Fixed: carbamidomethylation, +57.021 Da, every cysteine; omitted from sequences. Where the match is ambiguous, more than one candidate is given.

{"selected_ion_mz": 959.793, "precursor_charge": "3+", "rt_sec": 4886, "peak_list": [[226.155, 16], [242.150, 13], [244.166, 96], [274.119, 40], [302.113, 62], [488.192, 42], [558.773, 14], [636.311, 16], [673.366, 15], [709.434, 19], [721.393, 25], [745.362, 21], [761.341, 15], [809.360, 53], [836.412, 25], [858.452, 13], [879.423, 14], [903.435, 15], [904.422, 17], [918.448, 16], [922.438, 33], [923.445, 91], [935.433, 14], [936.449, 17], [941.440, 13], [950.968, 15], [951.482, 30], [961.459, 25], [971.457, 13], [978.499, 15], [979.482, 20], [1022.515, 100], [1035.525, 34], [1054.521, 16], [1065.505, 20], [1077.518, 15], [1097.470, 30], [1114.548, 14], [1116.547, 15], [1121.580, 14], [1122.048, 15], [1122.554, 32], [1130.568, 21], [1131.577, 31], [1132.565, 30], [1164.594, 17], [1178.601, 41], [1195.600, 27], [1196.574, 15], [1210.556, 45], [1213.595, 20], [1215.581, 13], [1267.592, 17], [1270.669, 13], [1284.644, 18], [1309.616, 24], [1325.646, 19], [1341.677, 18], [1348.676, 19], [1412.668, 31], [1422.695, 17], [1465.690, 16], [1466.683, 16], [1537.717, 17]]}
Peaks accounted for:
  244.166 y2
  721.393 y7
  836.412 y8
  923.445 y9
  1022.515 y10
  1121.580 y11
  1178.601 y12
  1325.646 y13
  1412.668 y14
  1122.048 y22++
  302.113 b2
  488.192 b3
  1465.690 b12
  226.155 y2-H2O
  1348.676 y14-CH4SO
  274.119 a2
  1122.554 y22++ iso1
  1466.683 b12 iso1
Assignment: DWWFGTKPGQYVSM[Oxidation]GVVSDGSYGIPK
Estimated confidence: 0.90
Not ruled out: none close
Modified residues: oxidation on M14; Molecular formula: C133H189N31O39S; Share of listed intensity explained: 43%; Organism: Nasonia vitripennis; Neutral mass: 2876.357 Da
Further peaks fit a co-eluting peptide: KGPVDLVLSCVDNFEAR, 2+, precursor 959.99. Ions: y5 636.311, y9 1097.470, y10 1210.556, y11 1309.616, y12 1422.695

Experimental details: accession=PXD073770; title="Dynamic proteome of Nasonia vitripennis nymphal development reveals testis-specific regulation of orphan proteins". The specimen is from Nasonia vitripennis. The proteins were cleaved with trypsin. Run on Q Exactive HF.